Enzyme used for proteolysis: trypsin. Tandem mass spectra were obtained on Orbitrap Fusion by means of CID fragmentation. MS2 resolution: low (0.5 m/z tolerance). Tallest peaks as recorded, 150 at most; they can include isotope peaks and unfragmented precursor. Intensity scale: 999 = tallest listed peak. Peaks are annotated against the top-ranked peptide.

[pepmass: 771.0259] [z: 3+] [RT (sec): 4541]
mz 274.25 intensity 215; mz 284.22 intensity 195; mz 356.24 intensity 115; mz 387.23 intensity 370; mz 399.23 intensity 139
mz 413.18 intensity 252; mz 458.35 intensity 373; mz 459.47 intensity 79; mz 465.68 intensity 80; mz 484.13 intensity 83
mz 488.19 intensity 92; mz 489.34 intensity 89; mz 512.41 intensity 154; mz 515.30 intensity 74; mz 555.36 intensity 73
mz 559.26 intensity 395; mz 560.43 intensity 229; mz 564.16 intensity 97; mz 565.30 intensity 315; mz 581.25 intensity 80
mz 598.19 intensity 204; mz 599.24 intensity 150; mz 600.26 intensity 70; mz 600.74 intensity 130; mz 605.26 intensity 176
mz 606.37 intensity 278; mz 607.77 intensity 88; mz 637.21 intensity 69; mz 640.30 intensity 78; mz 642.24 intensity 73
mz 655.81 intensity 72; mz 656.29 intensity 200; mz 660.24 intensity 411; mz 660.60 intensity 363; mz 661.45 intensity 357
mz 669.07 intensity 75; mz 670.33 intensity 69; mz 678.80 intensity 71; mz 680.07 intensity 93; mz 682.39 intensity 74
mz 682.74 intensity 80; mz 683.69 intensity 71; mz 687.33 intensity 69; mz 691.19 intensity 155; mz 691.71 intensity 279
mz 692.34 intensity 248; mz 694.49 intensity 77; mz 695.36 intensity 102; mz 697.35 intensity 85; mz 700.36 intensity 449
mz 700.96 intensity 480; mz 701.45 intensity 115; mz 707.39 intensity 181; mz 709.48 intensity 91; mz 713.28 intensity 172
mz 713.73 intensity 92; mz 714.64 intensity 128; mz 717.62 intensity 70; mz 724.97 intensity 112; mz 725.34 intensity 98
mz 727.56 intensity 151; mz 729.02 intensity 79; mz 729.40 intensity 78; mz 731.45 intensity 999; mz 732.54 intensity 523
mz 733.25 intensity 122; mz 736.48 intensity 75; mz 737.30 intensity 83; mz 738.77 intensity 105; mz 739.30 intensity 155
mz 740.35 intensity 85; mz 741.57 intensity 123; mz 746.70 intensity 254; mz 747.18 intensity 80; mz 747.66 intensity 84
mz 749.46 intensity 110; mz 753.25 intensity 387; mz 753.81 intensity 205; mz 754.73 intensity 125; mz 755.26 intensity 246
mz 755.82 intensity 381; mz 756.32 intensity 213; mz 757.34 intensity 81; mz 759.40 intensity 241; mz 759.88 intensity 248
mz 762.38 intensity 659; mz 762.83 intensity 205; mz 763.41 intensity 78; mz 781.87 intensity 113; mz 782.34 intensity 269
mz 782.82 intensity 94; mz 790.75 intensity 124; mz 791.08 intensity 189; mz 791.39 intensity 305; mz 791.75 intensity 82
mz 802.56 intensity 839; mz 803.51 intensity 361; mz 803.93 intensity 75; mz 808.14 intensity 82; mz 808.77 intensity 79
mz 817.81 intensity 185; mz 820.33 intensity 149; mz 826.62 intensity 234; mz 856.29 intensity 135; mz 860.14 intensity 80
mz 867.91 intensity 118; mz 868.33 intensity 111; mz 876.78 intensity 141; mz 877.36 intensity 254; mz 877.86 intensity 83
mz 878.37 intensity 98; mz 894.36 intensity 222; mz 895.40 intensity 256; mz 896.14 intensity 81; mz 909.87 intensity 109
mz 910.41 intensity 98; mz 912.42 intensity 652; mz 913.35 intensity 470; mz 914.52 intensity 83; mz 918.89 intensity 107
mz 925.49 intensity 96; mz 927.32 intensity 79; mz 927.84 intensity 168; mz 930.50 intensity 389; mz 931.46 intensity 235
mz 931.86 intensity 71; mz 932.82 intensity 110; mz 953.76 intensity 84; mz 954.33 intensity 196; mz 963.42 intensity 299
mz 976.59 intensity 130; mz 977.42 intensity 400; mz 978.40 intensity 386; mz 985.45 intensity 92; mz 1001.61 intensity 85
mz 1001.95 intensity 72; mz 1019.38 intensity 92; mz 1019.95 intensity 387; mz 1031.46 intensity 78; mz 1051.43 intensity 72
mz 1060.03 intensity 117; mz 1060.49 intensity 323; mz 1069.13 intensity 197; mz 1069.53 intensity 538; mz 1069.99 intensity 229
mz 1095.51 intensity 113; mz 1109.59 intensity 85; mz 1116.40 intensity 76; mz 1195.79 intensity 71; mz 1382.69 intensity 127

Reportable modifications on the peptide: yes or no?
Nope.

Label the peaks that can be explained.
731.45	y7
802.56	y8
912.42	b8
732.54	y7 M+1
913.35	b8 M+1
700.36	y14++
660.24	y6
559.26	y5 or y11++
930.50	y9
1019.95	b20++
458.35	y4
387.23	y3
803.51	y8 M+1
755.26	b14++
931.46	y9 M+1
826.62	b16++
894.36	b8-H2O
274.25	y2
598.19	b11++
1069.13	b21++
791.08	b15++
876.78	b17++
1001.61	y10
459.47	y4 M+1
927.32	b18++
682.39	b13-H2O++
655.81	b12++

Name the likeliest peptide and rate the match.
QDHEDSSLPADDAQAATTALVR
Estimated probability: 99%

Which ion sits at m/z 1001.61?
Peak m/z 1001.61 -> y10: the last 10 residues (AQAATTALVR), charge 1+.

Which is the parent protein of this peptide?
Ras-GAP domain-containing protein (AB1Y20_012070, A0AB34IN32), residues 465 to 486.